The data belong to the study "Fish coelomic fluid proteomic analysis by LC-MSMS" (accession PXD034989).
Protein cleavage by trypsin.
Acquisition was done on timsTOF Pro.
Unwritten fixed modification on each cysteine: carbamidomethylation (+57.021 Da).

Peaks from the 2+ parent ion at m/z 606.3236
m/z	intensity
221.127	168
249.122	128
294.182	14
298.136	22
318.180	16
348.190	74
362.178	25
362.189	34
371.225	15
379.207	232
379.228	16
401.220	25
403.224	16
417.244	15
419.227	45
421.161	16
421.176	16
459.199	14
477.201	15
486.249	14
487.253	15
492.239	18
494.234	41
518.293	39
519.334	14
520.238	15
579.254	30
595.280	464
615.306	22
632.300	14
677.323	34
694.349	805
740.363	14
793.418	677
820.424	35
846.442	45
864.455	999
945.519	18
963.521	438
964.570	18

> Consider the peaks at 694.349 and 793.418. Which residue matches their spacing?
Spacing 99.069 -> valine (V), residue mass 99.068.

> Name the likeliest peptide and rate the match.
TFVAVVTDFGR
Confidence: 99%
Competing matches: none

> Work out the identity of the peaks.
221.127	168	a2
249.122	128	b2
294.182	14	?
298.136	22	?
318.180	16	internal-FVA
348.190	74	b3
362.178	25	y3-17
362.189	34	?
371.225	15	internal-AVVT
379.207	232	y3
379.228	16	?
401.220	25	b4-18
403.224	16	?
417.244	15	?
419.227	45	b4
421.161	16	?
421.176	16	?
459.199	14	?
477.201	15	?
486.249	14	?
487.253	15	?
492.239	18	?
494.234	41	y4
518.293	39	b5
519.334	14	?
520.238	15	?
579.254	30	?
595.280	464	y5
615.306	22	?
632.300	14	?
677.323	34	y6-17
694.349	805	y6
740.363	14	?
793.418	677	y7
820.424	35	?
846.442	45	y8-18
864.455	999	y8
945.519	18	y9-18
963.521	438	y9
964.570	18	?

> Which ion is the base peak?
m/z 864.455 corresponds to y8, i.e. the last 8 residues (AVVTDFGR), charge 1+.